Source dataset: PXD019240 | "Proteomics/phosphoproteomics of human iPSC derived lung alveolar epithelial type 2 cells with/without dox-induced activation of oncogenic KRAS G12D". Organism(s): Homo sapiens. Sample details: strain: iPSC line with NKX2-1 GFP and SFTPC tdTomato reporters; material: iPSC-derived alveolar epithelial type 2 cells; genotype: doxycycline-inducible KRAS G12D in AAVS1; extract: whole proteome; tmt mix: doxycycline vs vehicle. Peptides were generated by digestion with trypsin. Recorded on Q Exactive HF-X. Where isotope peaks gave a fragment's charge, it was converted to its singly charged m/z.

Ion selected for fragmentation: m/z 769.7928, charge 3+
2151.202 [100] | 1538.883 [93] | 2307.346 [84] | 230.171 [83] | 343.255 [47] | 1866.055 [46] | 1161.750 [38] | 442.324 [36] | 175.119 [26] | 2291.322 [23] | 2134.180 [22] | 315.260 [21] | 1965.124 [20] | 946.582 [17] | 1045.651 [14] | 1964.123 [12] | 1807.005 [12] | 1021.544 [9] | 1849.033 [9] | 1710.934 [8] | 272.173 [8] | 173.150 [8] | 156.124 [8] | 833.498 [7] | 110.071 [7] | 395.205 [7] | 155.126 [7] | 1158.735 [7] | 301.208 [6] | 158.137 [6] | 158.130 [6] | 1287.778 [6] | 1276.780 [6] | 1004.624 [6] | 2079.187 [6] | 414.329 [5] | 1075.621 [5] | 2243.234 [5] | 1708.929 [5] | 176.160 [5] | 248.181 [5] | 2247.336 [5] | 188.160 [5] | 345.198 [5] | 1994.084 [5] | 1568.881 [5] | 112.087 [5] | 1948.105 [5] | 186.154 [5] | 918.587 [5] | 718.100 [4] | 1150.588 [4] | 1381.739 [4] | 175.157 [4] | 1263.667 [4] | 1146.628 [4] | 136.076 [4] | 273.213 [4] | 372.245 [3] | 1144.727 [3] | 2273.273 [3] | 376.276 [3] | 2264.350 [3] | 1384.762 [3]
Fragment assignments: 230.171 = cleaved tag, 343.255 = b1, 1866.055 = y12, 1161.750 = y6, 442.324 = b2, 175.119 = y1, 315.260 = a1, 1965.124 = y13, 1849.033 = y12-NH3, 1276.780 = y7, 414.329 = a2, 1568.881 = y9, 112.087 = Imm-R-NH3, 1948.105 = y13-NH3, 1146.628 = b8, 136.076 = Imm-Y, 1144.727 = y6-NH3
Putative IDs:
1) [TMT6plex]-IVPTVYEDK[TMT6plex]SGK[TMT6plex]QR (90%)
Formula: C95[13C]12H178N23[15N]3O29
Precursor error: -0.0 ppm
Matched intensity: 38%
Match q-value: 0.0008
Protein: Endoplasmic reticulum-Golgi intermediate compartment protein 1 (ERGIC1, Q969X5)
Location: 191-204
Protein's organism: Homo sapiens
Precursor neutral mass: 2306.357 Da
Residues the ladder does not order: P3-V5, Y6-E7, K9-Q13